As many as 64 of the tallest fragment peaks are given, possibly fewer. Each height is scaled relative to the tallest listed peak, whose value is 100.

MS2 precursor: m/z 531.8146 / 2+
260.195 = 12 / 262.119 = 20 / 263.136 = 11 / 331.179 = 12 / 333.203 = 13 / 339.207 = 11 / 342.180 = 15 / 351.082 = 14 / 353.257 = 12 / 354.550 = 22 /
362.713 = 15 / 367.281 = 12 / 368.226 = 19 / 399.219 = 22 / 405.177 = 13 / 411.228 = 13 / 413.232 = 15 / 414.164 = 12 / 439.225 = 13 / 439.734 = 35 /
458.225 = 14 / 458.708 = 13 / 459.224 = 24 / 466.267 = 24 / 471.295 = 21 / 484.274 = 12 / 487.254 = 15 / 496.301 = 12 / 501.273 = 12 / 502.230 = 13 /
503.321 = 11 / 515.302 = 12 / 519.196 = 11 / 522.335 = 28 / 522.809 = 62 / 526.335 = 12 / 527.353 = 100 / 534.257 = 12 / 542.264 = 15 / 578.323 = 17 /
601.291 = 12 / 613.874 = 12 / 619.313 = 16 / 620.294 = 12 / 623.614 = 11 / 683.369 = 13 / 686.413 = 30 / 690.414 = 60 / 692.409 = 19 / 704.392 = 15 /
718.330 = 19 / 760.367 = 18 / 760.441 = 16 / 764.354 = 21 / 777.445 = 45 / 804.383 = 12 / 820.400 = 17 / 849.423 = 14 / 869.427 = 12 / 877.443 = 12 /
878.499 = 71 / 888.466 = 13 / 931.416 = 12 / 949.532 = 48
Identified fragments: y2 +LK (260.20), y5 +PGI (527.35), y6 +Y (690.41), y7 +S (777.45), y8 +T (878.50), y9 +A (949.53), y9-H2O++ (466.27), p-H2O++ (522.81), SYPG internal (405.18)
Candidate sequences:
1) IATSYPGILK, probability 99%
Share of listed intensity explained: 34%; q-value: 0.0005; Organism: Phocaeicola dorei; Order not shown by the fragments: P6-I8, L9-K10

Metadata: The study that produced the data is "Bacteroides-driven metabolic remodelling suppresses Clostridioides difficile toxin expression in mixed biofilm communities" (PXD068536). This one is from Phocaeicola dorei CL02T00C15. Recorded for this sample: strain: CL02T00C15; medium: SAB+ broth. Enzymatic digestion was performed using trypsin. Instrument for these spectra: timsTOF Pro.